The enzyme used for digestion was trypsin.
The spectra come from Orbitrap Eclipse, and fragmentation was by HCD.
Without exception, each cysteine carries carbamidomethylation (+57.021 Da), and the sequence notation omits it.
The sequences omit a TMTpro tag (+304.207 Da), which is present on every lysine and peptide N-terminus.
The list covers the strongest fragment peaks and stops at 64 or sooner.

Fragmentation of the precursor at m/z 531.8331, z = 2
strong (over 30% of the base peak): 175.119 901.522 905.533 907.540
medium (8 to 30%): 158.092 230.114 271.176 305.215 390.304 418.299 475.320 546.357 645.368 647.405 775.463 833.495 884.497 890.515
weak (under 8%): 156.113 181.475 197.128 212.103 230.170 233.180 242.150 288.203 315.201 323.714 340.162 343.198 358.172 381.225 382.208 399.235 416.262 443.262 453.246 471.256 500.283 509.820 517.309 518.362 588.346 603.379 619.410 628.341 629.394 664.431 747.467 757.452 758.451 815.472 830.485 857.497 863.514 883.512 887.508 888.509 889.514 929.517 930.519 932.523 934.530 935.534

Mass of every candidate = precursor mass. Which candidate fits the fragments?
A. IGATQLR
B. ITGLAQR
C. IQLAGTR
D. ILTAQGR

Answer A: IGATQLR. Looking at matched b and y ions, we get 11 for A, 3 for B, 5 for C and 3 for D.

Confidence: 99%
Annotated peaks:
175.12 → y1 +R
288.20 → y2 +L
416.26 → y3 +Q
517.31 → y4 +T
588.35 → y5 +A
645.37 → y6 +G
418.30 → b1 +I
475.32 → b2 +G
546.36 → b3 +A
647.41 → b4 +T
775.46 → b5 +Q
158.09 → y1-NH3
271.18 → y2-NH3
399.24 → y3-NH3
500.28 → y4-NH3
628.34 → y6-NH3
629.39 → b4-H2O
757.45 → b5-H2O
390.30 → a1
518.36 → a3
619.41 → a4
747.47 → a5
212.10 → internal GAT-H2O
230.11 → internal GAT
343.20 → internal TQL
358.17 → internal GATQ
305.22 → whole tag